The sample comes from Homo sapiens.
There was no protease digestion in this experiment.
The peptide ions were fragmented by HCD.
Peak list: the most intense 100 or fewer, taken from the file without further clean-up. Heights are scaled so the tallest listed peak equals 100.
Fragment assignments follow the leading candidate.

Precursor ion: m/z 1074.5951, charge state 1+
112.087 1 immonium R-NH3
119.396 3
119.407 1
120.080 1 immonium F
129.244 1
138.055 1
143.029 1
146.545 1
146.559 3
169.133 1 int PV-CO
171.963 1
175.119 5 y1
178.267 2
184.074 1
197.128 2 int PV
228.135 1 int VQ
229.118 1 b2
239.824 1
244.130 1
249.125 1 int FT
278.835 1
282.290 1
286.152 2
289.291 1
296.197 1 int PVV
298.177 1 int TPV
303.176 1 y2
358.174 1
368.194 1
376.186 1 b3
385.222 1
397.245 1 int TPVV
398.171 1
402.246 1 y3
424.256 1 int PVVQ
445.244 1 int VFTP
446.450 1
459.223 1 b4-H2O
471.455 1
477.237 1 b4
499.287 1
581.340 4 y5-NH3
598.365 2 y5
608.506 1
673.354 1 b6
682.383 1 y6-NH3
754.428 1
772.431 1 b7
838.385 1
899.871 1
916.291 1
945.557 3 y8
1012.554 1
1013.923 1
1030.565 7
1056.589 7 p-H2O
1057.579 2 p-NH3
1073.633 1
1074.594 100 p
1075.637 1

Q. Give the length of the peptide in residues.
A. The peptide is 9 residues long.

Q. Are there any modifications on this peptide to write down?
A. Negative.

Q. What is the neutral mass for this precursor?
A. By the relation M = (m/z − 1.00728) × 1, M is 1073.588 Da.

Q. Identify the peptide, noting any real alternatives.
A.
1. EVFTPVVQR: near certain, 99%

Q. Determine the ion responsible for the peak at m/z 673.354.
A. That peak, m/z 673.354, is b6: the first 6 residues (EVFTPV), charge 1+.

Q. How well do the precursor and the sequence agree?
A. Using the theoretical m/z of 1074.5942, one obtains an error of +0.8 ppm.